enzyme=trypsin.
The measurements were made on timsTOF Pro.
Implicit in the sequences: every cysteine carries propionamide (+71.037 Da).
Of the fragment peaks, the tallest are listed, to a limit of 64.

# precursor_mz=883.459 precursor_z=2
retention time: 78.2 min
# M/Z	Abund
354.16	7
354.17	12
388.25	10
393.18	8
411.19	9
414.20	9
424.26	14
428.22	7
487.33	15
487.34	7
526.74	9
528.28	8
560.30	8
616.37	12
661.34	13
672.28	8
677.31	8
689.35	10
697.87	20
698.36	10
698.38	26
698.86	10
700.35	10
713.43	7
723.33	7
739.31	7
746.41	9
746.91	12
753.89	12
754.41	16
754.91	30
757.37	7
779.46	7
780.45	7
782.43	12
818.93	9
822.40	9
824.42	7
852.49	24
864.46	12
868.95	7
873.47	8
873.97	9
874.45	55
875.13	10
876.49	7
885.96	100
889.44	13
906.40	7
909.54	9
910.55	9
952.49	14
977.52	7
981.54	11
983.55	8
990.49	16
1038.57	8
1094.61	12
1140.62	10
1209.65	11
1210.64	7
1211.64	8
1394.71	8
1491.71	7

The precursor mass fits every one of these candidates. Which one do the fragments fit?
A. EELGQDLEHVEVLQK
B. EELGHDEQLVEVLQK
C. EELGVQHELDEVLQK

(A)
For the b and y ions, the match counts are 13 for A, 8 for B and 8 for C.

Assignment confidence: 99%
Matched peaks: y3 = 388.25 | y4 = 487.33 | y5 = 616.37 | y7 = 852.49 | y8 = 981.54 | y9 = 1094.61 | y10 = 1209.65 | y12 = 1394.71 | y12++ = 697.87 | y13++ = 754.41 | y14++ = 818.93 | b6 = 672.28 | b13 = 1491.71 | y12-NH3++ = 689.35 | b3-H2O = 354.16 | b4-H2O = 411.19 | precursor-H2O++ = 874.45 | internal LGQD = 414.20 | internal ELGQ = 428.22 | y13++ isotope = 754.91